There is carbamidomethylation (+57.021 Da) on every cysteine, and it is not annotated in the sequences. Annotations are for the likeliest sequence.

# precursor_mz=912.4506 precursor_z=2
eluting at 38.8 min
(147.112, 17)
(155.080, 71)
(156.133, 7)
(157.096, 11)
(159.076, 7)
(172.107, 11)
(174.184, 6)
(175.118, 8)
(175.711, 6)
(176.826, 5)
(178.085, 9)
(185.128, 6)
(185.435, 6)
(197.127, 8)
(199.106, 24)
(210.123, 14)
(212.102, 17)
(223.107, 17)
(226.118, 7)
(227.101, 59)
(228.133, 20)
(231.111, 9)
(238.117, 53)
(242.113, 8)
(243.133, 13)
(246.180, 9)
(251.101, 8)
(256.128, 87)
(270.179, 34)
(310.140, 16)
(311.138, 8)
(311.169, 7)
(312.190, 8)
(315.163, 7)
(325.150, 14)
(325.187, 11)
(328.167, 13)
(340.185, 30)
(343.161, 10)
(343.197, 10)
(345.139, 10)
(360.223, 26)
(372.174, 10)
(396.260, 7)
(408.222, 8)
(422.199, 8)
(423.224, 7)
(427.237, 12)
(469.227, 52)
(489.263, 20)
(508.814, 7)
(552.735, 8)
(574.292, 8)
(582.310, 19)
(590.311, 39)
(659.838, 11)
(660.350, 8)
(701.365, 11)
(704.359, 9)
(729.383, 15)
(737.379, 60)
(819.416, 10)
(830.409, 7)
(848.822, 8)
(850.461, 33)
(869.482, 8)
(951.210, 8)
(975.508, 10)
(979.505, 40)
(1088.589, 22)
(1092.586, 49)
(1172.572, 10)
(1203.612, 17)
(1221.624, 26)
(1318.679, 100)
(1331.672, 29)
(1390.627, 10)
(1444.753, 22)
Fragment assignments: {"147.112": "y1", "223.107": "a2", "238.117": "int(PGT-H2O)", "242.113": "int(SPG)", "246.180": "y2", "251.101": "b2", "256.128": "int(PGT)", "325.150": "int(ENV-H2O)", "340.185": "int(PEI)", "343.161": "int(ENV)", "343.197": "y3-NH3", "345.139": "int(TEN)", "360.223": "y3", "372.174": "int(EIE)", "469.227": "int(PEIE)", "489.263": "y4", "582.310": "int(PEIEI)", "590.311": "y5", "659.838": "y11++", "701.365": "y12-H2O++", "737.379": "y6", "850.461": "y7", "979.505": "y8", "1092.586": "y9", "1203.612": "y10-H2O", "1221.624": "y10", "1318.679": "y11"}
Suggested sequence: YSPGTPEIEIFTENVK
Confidence: 0.99
Close rivals: -
Modified residues: none
Monoisotopic mass: 1822.8989 Da
Matched intensity: 54%
Backbone bonds with an ion: 12 of 15
From protein: histidine kinase (Fjoh_3461, A5FE88)
Precursor neutral mass: 1822.887 Da

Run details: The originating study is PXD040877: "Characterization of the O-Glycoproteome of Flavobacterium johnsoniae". The sample material stems from Flavobacterium johnsoniae UW101. The sample: strain: UW101; material: soluble fraction; extract: SDS-PAGE gel bands, trypsin digest. The protein sample was treated with trypsin for digestion. Note that the instrument was Orbitrap Fusion Lumos.